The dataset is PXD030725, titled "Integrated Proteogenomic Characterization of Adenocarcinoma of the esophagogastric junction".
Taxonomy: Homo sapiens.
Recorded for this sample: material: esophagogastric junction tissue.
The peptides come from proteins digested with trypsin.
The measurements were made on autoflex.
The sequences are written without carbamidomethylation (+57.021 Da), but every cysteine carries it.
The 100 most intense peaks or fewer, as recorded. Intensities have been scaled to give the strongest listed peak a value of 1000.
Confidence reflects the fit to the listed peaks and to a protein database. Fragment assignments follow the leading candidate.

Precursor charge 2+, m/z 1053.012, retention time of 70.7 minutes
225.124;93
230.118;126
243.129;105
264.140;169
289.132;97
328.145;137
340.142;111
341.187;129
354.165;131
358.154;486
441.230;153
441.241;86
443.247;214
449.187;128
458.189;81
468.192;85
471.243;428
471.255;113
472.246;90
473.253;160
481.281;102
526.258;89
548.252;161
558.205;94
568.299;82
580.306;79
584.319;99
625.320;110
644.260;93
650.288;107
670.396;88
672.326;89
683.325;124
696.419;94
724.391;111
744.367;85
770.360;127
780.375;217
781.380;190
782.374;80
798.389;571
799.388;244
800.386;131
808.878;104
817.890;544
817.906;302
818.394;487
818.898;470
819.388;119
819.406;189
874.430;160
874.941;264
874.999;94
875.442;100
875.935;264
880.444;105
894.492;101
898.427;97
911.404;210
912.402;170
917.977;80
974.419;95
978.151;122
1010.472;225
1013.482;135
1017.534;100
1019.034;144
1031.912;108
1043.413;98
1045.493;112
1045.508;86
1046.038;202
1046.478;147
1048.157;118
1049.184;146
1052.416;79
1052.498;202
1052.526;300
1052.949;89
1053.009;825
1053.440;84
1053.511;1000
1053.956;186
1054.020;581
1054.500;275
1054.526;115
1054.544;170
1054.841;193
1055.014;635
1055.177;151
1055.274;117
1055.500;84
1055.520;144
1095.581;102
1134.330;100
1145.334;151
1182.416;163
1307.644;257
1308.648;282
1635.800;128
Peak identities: 358.154 (b3), 441.230 (internal ELPT), 443.247 (a4), 449.187 (y3), 471.243 (b4), 472.246 (b4 iso1), 548.252 (y4), 568.299 (b5), 625.320 (internal PTEPSL), 780.375 (b7-H2O), 781.380 (b7-H2O iso1), 798.389 (b7), 799.388 (b7 iso1), 800.386 (b7 iso2), 808.878 (y14-H2O^2+), 817.890 (y14^2+), 818.394 (y14^2+ iso1), 818.898 (y14^2+ iso2), 819.406 (y14^2+ iso3), 874.430 (y15^2+), 911.404 (y7), 912.402 (y7 iso1), 1010.472 (y8), 1053.009 (precursor^2+), 1053.511 (precursor^2+ iso1), 1054.020 (precursor^2+ iso2), 1054.526 (precursor^2+ iso3), 1307.644 (y11), 1308.648 (y11 iso1)
Interpretation: EVELPTEPSLVYEAVCNR, probability 0.99
Elemental formula: C91H145N23O32S; Monoisotopic mass: 2104.0147 Da; Explained intensity: 48%; Cleavages seen: 8 of 17; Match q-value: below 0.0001; Organism: Homo sapiens; Observed mass: 2104.009 Da; Order not shown by the fragments: E1-E3, T6-E7, P8-L10, Y12-A14, C16-R18